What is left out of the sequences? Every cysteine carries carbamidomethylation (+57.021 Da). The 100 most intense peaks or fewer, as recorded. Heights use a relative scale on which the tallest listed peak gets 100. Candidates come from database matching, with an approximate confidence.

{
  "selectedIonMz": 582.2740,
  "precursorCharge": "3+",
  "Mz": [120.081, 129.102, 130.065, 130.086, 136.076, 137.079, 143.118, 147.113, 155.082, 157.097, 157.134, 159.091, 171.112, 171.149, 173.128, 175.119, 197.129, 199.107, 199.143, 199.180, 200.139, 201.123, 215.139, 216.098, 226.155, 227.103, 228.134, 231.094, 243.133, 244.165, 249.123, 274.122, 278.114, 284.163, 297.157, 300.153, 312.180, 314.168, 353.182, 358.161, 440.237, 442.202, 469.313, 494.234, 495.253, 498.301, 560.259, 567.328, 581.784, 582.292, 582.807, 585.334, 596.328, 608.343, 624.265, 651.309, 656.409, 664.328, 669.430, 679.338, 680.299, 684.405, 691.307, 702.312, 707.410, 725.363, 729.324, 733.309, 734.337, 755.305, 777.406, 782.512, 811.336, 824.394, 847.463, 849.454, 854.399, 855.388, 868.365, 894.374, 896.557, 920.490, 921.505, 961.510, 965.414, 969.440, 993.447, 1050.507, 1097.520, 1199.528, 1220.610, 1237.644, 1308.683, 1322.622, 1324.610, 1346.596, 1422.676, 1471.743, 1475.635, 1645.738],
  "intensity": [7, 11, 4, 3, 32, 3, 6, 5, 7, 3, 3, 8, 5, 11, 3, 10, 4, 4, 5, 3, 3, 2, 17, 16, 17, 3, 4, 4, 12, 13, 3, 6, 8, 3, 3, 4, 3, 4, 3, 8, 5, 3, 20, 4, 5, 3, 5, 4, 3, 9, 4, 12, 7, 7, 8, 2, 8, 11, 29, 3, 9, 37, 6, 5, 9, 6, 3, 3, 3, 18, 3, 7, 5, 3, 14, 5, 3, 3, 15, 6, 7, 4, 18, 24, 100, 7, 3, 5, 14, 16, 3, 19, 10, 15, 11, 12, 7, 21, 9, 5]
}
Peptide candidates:
1. VGIEFSE[Methyl]DEEGVQHR, 0.40
Ions assigned:
mz,ion
175.119,y1
312.180,y2
440.237,y3
596.328,y5
725.363,y6
854.399,y7
969.440,y8
1199.528,y10
1346.596,y11
1475.635,y12
1645.738,y14
157.097,b2
729.324,y12-H2O++
129.102,a2
120.081,imm F

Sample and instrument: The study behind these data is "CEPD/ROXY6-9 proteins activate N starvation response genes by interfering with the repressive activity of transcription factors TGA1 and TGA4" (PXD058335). Species of origin: Arabidopsis thaliana. The sample: strain: Col-0; material: root; treatment: biotin 150 µM, 1 h; extract: streptavidin pull-down of biotinylated proteins. Protease used: trypsin. The peptides were measured on Q Exactive HF. Charge deconvolution was applied to those fragments whose charge was readable.